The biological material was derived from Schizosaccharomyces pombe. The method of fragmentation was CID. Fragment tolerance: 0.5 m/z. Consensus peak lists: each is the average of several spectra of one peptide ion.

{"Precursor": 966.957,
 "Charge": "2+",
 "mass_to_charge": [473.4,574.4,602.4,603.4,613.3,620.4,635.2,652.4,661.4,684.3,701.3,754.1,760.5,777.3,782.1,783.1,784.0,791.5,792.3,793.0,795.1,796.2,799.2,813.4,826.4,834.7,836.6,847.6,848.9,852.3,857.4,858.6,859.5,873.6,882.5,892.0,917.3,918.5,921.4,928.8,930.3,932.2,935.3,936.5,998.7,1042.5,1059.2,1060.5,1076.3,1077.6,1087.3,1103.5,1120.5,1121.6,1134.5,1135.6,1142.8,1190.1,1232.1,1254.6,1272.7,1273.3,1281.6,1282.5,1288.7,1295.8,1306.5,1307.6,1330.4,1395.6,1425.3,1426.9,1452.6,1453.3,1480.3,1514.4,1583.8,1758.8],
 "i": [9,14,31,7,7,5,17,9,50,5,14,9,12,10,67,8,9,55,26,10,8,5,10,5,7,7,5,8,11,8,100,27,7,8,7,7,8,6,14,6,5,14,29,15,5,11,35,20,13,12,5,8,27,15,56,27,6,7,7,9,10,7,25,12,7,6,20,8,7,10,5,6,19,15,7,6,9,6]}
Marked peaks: [(574.4, "y5"), (661.4, "y6"), (760.5, "y7"), (857.4, "y8"), (1134.5, "y10"), (1281.6, "y11"), (1395.6, "y12"), (1452.6, "y13"), (1583.8, "y14"), (799.2, "b6"), (1076.3, "b8"), (1758.8, "b15"), (635.2, "b5-NH3"), (782.1, "b6-NH3"), (783.1, "b6-NH3 M+1"), (858.6, "y8 M+1"), (1135.6, "y10 M+1"), (1282.5, "y11 M+1")]
Rank 1: WYMGNFYNPVSTAINR - 99%
Formula: C89H125N23O24S | Explained intensity: 42% | Bond coverage: 10 of 15 | Source protein: Dolichyl-diphosphooligosaccharide--protein glycosyltransferase subunit 1 (ost1, Q10176) | Protein positions: 255-270 | Organism: Schizosaccharomyces pombe | Stretches of unproven order: W1-Y2, Y7-N8, T12-N15